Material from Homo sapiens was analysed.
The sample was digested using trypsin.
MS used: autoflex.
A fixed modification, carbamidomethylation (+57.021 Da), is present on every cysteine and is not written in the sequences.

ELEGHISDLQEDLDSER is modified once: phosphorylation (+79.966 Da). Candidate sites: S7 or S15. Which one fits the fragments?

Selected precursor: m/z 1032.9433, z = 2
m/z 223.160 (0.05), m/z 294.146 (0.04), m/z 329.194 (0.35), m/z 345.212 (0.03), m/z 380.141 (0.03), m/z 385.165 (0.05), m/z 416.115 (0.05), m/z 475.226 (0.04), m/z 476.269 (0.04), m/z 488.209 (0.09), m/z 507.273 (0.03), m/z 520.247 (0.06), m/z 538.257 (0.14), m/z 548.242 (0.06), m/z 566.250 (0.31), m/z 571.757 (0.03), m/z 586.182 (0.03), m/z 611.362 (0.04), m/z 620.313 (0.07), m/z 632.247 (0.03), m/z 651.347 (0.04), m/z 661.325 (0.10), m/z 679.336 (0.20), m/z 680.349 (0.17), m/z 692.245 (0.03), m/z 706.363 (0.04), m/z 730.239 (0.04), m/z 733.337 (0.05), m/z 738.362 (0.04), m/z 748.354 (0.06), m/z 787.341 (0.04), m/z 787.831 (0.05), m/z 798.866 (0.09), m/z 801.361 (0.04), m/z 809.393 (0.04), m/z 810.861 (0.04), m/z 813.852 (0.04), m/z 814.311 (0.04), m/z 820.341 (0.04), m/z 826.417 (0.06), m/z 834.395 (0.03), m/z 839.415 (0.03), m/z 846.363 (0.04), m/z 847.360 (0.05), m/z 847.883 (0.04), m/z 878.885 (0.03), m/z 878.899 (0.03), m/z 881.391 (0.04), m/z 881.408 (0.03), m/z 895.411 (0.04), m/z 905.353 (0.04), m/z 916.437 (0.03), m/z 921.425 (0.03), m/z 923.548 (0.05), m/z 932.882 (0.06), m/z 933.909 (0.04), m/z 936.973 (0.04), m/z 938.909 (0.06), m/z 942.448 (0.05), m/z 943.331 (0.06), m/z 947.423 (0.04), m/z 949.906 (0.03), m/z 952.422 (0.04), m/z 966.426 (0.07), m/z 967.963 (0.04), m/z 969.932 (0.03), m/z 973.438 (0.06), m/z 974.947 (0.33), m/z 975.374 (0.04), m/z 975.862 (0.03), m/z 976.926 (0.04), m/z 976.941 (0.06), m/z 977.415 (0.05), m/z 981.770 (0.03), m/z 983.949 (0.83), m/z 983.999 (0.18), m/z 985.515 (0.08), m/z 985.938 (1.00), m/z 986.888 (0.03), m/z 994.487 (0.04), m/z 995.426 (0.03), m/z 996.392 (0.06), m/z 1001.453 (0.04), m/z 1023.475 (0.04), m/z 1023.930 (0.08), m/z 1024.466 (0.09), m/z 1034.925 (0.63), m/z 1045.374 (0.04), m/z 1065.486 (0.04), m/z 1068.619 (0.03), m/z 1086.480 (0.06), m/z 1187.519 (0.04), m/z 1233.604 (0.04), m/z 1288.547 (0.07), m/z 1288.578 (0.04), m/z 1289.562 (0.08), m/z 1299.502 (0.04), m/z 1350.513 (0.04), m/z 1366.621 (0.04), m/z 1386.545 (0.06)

The modification resides on S15; written in full, ELEGHISDLQEDLDS(ph)ER. Judged by y7 at 943.331, b9 at 994.487 and b12 at 1366.621, the fit is to S15 and not to S7.

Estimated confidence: secure
Fragment matches: 488.209 = y4-H3PO4 | 548.242 = b5-H2O | 566.250 = b5 | 586.182 = y4 | 651.347 = a6 | 661.325 = b6-H2O | 679.336 = b6 | 748.354 = b7-H2O | 814.311 = y6 | 847.360 = y14^2+ | 881.408 = b8 | 943.331 = y7 | 973.438 = y8-H3PO4 | 983.949 = precursor-H3PO4^2+ | 994.487 = b9 | 1023.930 = precursor-H2O^2+ | 1288.578 = y11-H3PO4 | 1299.502 = y10 | 1366.621 = b12 | 1386.545 = y11